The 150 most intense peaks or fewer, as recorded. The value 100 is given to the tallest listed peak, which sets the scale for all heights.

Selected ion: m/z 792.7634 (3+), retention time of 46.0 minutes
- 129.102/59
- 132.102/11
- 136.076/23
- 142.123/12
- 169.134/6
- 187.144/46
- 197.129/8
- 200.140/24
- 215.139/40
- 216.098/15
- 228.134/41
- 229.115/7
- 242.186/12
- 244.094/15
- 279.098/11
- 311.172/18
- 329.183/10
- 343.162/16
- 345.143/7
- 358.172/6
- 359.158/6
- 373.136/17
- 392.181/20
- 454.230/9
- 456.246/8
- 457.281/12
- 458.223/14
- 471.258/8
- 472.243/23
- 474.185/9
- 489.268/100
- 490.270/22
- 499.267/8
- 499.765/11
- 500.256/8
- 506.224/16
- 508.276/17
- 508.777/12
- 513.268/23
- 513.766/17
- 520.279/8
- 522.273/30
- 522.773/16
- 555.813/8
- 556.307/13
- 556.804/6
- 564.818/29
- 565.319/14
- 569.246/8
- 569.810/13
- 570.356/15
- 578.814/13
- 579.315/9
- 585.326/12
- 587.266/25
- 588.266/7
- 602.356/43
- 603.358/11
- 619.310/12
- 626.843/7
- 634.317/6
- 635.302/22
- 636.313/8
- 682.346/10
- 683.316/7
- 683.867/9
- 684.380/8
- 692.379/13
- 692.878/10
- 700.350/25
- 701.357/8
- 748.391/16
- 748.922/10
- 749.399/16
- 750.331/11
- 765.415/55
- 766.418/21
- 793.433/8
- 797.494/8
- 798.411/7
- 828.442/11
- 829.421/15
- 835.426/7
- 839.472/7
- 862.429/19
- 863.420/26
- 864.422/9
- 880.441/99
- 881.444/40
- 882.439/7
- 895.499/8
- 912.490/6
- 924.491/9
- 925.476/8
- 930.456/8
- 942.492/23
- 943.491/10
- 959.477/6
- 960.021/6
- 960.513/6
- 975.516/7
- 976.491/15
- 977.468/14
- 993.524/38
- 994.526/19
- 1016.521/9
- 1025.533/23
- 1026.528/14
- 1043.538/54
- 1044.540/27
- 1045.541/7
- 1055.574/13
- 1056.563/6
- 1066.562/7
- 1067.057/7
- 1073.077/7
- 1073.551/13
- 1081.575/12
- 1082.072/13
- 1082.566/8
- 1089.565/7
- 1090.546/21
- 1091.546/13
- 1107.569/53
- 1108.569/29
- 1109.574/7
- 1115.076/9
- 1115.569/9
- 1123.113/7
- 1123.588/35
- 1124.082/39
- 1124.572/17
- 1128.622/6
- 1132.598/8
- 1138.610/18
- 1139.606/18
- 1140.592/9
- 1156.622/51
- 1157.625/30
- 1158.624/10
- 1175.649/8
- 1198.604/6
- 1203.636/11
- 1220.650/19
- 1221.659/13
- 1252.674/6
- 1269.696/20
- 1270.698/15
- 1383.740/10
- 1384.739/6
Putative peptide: LTNEELKNTLLNLDYIKDNL (0.99)
Formula: C105H174N26O36 | Bonds covered: 16 of 19 | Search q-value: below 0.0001 | Protein: UDP-glucose 4-epimerase (Celly_2633, F0R9V5)
Fragment matches: y1 (132.102) | imm. Y (136.076) | a2 (187.144) | b2-H2O (197.129) | b2 (215.139) | internal TN (216.098) | y2-H2O (228.134) | y2-NH3 (229.115) | internal LK (242.186) | internal NE (244.094) | internal DY (279.098) | b3-H2O (311.172) | b3 (329.183) | y3-H2O (343.162) | internal TNE (345.143) | internal KDN (358.172) | internal NEE (373.136) | internal LDY (392.181) | internal LNLD (456.246) | internal LKNT (457.281) | b4 (458.223) | y4-H2O (471.258) | y4-NH3 (472.243) | internal TNEE (474.185) | y4 (489.268) | y4 M+1 (490.270) | internal NLDY (506.224) | b9-H2O++ (513.268) | b9-H2O++ M+1 (513.766) | internal DYIK (520.279) | b9++ (522.273) | b9++ M+1 (522.773) | b10-H2O++ (569.810) | b10++ (578.814) | b10++ M+1 (579.315) | y5-NH3 (585.326) | b5 (587.266) | b5 M+1 (588.266) | y5 (602.356) | y5 M+1 (603.358) | b11-NH3++ (626.843) | b6-H2O (682.346) | b6-NH3 (683.316) | b12-NH3++ (683.867) | b12++ (692.379) | b12++ M+1 (692.878) | b6 (700.350) | b6 M+1 (701.357) | y6-NH3 (748.391) | b13++ (748.922) | y6-NH3 M+1 (749.399) | y6 (765.415) | y6 M+1 (766.418) | b7 (828.442) | y7-H2O (862.429) | y7-NH3 (863.420) | y7-NH3 M+1 (864.422) | y7 (880.441) | y7 M+1 (881.444) | y15++ (895.499) | b8-H2O (924.491) | b8 (942.492) | b8 M+1 (943.491) | y16++ (960.021) | y8-H2O (975.516) | y8-NH3 (976.491) | y8 (993.524) | y8 M+1 (994.526) | b9-H2O (1025.533) | b9-H2O M+1 (1026.528) | b9 (1043.538) | b9 M+1 (1044.540) | b9 M+2 (1045.541) | y18++ (1081.575) | y18++ M+1 (1082.072) | y18++ M+2 (1082.566) | y9-H2O (1089.565) | y9-NH3 (1090.546) | y9-NH3 M+1 (1091.546) | y9 (1107.569) | y9 M+1 (1108.569) | y9 M+2 (1109.574) | y19-NH3++ (1123.588) | y19-NH3++ M+1 (1124.082) | a10 (1128.622) | b10-H2O (1138.610) | b10-H2O M+1 (1139.606) | b10 (1156.622) | b10 M+1 (1157.625) | b10 M+2 (1158.624) | y10-NH3 (1203.636) | y10 (1220.650) | y10 M+1 (1221.659) | b11-NH3 (1252.674) | b11 (1269.696) | b11 M+1 (1270.698) | b12 (1383.740) | b12 M+1 (1384.739)

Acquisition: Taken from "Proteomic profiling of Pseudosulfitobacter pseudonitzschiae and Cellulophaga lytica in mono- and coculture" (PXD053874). The study covers Cellulophaga lytica and Pseudosulfitobacter pseudonitzschiae. Sample conditions: material: cells from agar colonies; medium: RMAR agar (1.2% agar). Peptides were generated by digestion with trypsin. Fragmentation: HCD; instrument: Orbitrap Exploris 480.